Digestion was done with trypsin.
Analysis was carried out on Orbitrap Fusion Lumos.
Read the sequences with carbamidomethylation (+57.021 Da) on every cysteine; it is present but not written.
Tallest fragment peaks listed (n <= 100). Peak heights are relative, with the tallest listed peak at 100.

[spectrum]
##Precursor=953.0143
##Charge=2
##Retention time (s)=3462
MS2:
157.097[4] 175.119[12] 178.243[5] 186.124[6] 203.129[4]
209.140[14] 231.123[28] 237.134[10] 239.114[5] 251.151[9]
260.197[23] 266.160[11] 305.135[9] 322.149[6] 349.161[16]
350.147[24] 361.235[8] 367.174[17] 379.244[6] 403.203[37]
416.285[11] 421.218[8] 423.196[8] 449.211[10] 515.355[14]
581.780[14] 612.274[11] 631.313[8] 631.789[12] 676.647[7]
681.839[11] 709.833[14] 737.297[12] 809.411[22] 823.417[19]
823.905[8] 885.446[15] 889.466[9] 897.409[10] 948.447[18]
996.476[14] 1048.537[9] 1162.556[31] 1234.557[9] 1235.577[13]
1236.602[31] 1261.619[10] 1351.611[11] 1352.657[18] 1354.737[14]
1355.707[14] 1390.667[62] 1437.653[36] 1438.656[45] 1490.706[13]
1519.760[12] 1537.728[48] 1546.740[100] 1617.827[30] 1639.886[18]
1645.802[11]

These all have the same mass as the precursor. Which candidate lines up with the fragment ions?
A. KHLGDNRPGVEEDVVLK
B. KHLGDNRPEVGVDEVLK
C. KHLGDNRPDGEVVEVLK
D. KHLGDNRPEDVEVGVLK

Option D, KHLGDNRPEDVEVGVLK. Ion types: b and y; matched: 8 for A, 8 for B, 8 for C and 15 for D.

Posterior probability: 99%
Identified fragments: 260.197 = y2, 416.285 = y4, 515.355 = y5, 1354.737 = y12, 1639.886 = y15, 266.160 = b2, 379.244 = b3, 1162.556 = b10, 581.780 = b10^2, 1261.619 = b11, 631.313 = b11^2, 1390.667 = b12, 1546.740 = b14, 1645.802 = b15, 823.417 = b15^2, 361.235 = b3-18, 1617.827 = a15, 423.196 = HLGD internal